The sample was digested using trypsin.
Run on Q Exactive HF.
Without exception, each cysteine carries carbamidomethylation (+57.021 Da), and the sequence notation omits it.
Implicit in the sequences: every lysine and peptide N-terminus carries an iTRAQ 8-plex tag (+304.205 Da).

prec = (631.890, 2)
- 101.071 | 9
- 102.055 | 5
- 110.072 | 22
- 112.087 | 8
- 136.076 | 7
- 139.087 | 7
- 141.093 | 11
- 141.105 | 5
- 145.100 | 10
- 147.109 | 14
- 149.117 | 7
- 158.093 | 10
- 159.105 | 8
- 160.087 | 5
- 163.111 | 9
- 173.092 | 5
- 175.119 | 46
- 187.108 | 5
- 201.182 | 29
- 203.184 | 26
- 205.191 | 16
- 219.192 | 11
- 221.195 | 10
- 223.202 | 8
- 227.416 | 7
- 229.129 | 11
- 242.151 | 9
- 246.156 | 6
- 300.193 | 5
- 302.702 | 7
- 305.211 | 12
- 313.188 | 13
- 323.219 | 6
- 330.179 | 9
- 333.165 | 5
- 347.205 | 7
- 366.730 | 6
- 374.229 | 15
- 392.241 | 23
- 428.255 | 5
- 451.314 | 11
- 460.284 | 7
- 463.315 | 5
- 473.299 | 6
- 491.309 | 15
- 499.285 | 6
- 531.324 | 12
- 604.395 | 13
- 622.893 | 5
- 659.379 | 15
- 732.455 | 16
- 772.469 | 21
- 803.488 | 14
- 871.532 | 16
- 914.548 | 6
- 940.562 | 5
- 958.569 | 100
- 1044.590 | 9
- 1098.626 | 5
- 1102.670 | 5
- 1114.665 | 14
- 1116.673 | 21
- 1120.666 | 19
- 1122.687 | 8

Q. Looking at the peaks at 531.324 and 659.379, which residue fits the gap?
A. The residue mass of glutamine (Q) is 128.059, which matches the gap of 128.055.

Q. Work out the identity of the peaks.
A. 175.119 [y1 +R], 246.156 [y2 +A], 347.205 [y3 +T], 460.284 [y4 +L], 531.324 [y5 +A], 659.379 [y6 +Q], 772.469 [y7 +L], 871.532 [y8 +V], 392.241 [b1 +S], 491.309 [b2 +V], 604.395 [b3 +L], 732.455 [b4 +Q], 803.488 [b5 +A], 158.093 [y1-NH3], 229.129 [y2-NH3], 330.179 [y3-NH3], 473.299 [b2-H2O], 463.315 [a2], 622.893 [precursor-H2O 2+], 313.188 [internal LQA], 101.071 [imm. Q], 112.087 [imm. R-NH3], 305.211 [cleaved tag]

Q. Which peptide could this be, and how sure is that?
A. SVLQALTAR
Confidence in the match: very high

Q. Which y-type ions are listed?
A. y1, y2, y3, y4, y5, y6, y7 and y8.

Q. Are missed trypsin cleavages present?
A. No.

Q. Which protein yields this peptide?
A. KIAA1210 (KIAA1210, A0A452DLI2), residues 561 to 569.

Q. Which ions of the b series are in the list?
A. b1, b2, b3, b4 and b5.